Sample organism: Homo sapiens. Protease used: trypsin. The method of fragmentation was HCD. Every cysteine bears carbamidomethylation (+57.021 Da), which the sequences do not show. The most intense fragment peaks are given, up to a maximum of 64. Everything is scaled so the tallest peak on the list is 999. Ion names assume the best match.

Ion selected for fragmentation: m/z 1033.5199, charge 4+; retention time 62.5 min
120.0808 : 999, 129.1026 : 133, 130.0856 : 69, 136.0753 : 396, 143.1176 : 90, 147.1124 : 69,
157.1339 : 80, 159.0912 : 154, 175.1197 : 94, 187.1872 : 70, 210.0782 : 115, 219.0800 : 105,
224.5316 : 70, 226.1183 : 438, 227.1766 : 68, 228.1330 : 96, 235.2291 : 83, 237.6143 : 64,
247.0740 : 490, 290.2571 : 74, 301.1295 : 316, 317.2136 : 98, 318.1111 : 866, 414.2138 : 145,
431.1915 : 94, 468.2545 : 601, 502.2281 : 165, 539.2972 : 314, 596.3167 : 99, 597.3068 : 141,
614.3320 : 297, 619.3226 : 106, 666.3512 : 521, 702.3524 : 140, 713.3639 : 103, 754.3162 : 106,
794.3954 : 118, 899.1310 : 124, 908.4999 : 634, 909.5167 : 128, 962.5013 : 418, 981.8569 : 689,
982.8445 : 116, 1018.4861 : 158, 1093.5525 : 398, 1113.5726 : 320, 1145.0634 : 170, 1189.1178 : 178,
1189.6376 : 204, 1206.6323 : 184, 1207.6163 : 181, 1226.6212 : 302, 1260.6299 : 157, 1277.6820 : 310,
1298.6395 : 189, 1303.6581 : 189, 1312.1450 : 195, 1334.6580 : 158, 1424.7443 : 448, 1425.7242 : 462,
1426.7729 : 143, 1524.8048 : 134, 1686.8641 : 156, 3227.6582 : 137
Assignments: 147.1124 (y1+ +K), 468.2545 (y4+ +PSH), 539.2972 (y5+ +A), 702.3524 (y6+ +Y), 962.5013 (y8+ +FL), 1093.5525 (y9+ +M), 1206.6323 (y10+ +L), 1277.6820 (y11+ +A), 1424.7443 (y12+ +F), 1686.8641 (y14+ +YV), 301.1295 (b3+ +WGG), 129.1026 (y1-H2O+), 130.0856 (y1-NH3+), 226.1183 (y4-NH3++), 1260.6299 (y11-NH3+), 414.2138 (int(WNL)), 120.0808 (imm. F), 136.0753 (imm. Y), 159.0912 (imm. W)
Interpretation: WGGVTVQVNSAFFTGIYGM(ox)WNLYVFALMFLYAPSHK
Estimated confidence: 90%
Not ruled out: none
Elemental formula: C200H280N44O48S2
Precursor mass error: +5.9 ppm
Cleavages seen: 11 of 35
Precursor neutral mass: 4130.050 Da
Order not fixed by the main ion series: W1-G3, V4-L22, Y23-V24, F29-L30, P33-H35